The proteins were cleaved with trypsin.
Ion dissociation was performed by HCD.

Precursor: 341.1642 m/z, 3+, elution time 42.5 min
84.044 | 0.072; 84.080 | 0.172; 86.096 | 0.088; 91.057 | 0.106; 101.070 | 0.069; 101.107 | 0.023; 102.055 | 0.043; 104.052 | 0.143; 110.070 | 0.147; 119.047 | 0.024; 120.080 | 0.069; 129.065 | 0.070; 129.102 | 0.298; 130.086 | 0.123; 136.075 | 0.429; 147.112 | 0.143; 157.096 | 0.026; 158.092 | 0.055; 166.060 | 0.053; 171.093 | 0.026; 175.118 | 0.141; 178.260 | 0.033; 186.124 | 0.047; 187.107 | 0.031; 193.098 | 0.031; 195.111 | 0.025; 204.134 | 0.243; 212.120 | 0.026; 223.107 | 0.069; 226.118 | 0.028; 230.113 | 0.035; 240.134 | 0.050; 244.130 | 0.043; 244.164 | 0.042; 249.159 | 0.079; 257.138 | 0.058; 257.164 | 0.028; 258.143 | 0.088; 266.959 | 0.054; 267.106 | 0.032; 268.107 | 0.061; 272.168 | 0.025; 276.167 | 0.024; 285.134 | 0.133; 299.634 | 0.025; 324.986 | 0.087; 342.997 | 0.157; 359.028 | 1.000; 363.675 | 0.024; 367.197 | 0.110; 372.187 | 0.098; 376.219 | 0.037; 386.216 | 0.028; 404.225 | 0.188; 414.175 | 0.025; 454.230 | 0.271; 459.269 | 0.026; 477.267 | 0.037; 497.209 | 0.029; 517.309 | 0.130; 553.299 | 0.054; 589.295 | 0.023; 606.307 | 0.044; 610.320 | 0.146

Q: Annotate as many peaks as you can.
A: 84.04 -> immonium E-H2O; 84.08 -> immonium K-NH3; 101.07 -> immonium Q; 101.11 -> immonium K; 102.06 -> immonium E; 104.05 -> immonium M; 110.07 -> immonium H; 120.08 -> immonium F; 129.10 -> y_1-H2O; 130.09 -> y_1-NH3; 147.11 -> y_1; 258.14 -> y_2-NH3; 363.68 -> y_6-NH3 2+; 372.19 -> y_6 2+; 376.22 -> y_3; 477.27 -> y_4; 606.31 -> y_5

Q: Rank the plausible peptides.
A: MFHETTQK
Conf.: high, 99%
Alternative assignments: n/a

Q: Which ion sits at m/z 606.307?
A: mz=606.307; ion=y_5; description=the last 5 residues (ETTQK), charge 1+

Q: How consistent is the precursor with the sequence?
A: The m/z calculates to 341.1639, so the error is +0.9 ppm.